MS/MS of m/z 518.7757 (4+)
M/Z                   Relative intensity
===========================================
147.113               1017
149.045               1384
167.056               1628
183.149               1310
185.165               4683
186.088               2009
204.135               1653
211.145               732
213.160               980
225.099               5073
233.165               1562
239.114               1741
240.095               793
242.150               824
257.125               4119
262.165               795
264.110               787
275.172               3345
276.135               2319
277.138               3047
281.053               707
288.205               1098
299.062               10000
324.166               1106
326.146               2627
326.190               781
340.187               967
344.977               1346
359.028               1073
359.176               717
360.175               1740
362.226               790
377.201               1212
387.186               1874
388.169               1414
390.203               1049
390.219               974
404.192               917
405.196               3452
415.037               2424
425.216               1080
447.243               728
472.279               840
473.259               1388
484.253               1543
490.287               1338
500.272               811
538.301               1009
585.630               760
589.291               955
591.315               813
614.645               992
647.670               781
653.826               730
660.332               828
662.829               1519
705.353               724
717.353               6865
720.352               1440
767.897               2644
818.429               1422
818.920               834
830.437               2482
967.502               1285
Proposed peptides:
#1 IVSHTPIEVEHLGAAQDAGK (prob. 99%)
Molecular formula: C90H146N26O30
Calculated mass: 2071.0698 Da
Backbone bonds with an ion: 13 of 19
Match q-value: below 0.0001
Protein: Exodeoxyribonuclease III Xth (Pden_2372, A1B4L8)
Residues: 168-187
Species: Paracoccus denitrificans
Precursor neutral mass: 2071.074 Da
Order not shown by the fragments: I1-V2, S3-H4, P6-I7, E8-E10, A15-Q16
Annotated peaks:
717.353 → y8
185.165 → a2
275.172 → y3
767.897 → y15²⁺
326.146 → internal SHT
830.437 → y9
204.135 → y2
484.253 → y10²⁺
662.829 → y13²⁺
818.429 → y16²⁺
967.502 → y10
324.166 → internal VSH
425.216 → internal VSHT
390.203 → y4
147.113 → y1
538.301 → b5
213.160 → b2
340.187 → internal PIE
589.291 → y6
660.332 → y7
242.150 → internal LGA
653.826 → y13-H2O²⁺
705.353 → internal PIEVEH
359.176 → y8²⁺

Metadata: Species sampled: Paracoccus denitrificans PD1222. Conditions of this sample: strain: PD1222; material: cells; time: mid-exponential phase; extract: SDS lysate, tryptic peptides (SP3). The protein sample was treated with trypsin for digestion. Acquisition was done on Q Exactive.